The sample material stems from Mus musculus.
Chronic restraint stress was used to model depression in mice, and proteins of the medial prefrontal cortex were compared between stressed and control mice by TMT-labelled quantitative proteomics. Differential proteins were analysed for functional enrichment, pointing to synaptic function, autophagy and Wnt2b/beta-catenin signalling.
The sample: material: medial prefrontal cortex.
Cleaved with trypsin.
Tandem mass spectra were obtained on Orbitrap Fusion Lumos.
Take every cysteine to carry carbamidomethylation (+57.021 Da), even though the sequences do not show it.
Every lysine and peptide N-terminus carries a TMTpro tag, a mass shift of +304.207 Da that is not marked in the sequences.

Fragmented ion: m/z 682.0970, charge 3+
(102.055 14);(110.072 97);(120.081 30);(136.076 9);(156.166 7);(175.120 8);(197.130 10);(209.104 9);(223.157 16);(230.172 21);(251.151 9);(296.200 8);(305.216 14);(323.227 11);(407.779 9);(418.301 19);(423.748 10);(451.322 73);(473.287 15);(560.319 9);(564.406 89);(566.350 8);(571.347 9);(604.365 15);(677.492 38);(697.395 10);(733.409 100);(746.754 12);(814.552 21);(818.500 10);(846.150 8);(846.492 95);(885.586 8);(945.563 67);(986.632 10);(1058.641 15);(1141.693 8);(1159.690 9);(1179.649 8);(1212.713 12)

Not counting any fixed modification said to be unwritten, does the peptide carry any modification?
Nope.

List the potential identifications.
IGEEIVITAHILK (prob. 0.99)

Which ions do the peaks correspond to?
451.322 is y1+ +K; 564.406 is y2+ +L; 677.492 is y3+ +I; 814.552 is y4+ +H; 407.779 is y4++; 885.586 is y5+ +A; 986.632 is y6+ +T; 418.301 is b1+ +I; 604.365 is b3+ +GE; 733.409 is b4+ +E; 846.492 is b5+ +I; 945.563 is b6+ +V; 1058.641 is b7+ +I; 1159.690 is b8+ +T; 1141.693 is b8-H2O+; 1212.713 is b9-H2O+; 818.500 is a5+; 209.104 is internal-AH; 223.157 is internal-HI-CO; 251.151 is internal-HI; 102.055 is imm(E); 110.072 is imm(H); 305.216 is cleaved tag